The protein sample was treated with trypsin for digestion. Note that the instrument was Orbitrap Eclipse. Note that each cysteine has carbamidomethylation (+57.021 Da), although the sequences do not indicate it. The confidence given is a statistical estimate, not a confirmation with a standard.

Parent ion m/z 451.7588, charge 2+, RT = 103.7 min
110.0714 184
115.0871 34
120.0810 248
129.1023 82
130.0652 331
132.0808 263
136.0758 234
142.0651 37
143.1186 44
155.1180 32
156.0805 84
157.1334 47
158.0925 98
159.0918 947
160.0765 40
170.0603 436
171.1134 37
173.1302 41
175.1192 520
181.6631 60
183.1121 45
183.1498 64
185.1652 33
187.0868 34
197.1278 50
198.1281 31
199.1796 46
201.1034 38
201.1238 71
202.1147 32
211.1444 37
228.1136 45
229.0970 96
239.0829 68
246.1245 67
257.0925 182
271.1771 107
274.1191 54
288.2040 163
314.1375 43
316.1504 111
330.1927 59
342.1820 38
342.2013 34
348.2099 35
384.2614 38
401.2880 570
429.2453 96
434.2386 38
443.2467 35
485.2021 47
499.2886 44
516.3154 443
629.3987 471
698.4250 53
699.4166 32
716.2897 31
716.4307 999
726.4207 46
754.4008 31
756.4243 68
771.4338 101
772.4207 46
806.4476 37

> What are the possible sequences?
WSLDLLR - 0.99

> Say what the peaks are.
y1-NH3+ (158.0925), Imm-W (159.0918), SL-CO internal (173.1302), y1+ (175.1192), SL-H2O internal (183.1121), SL internal (201.1238), a2+ (246.1245), y2-NH3+ (271.1771), b2+ (274.1191), y2+ (288.2040), SLD internal (316.1504), LDL internal (342.2013), y3-NH3+ (384.2614), y3+ (401.2880), precursor-NH3++ (443.2467), y4-NH3+ (499.2886), y4+ (516.3154), y5+ (629.3987), y6-H2O+ (698.4250), y6+ (716.4307)

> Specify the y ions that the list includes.
y1, y2, y3, y4, y5 and y6.